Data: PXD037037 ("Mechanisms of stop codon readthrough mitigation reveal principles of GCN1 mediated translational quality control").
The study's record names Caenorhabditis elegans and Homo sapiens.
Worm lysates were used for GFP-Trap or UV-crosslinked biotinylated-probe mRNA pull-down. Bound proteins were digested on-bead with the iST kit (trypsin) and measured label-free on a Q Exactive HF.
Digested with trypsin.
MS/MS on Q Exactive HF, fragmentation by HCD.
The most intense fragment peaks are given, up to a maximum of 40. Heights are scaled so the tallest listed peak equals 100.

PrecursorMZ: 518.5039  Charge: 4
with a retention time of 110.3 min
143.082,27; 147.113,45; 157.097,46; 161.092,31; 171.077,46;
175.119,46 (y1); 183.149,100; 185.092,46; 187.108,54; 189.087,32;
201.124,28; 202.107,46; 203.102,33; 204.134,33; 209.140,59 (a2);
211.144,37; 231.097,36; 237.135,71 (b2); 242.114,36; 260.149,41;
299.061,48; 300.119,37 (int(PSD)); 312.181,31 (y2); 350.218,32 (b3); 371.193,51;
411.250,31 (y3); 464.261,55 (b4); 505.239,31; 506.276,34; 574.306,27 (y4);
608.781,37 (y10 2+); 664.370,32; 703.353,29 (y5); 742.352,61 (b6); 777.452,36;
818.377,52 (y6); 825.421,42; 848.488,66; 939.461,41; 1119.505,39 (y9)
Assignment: HVINYDLPSDVDEYVHR [99%]
Modified residues: none
Precursor error: +2.8 ppm
Bond coverage: 12 of 16
Protein: ATP-dependent RNA helicase laf-1 (laf-1, D0PV95)
Taxon: Caenorhabditis elegans
Observed mass: 2069.986 Da
Order not fixed by the main ion series: H1-V2, Y5-D6, S9-V11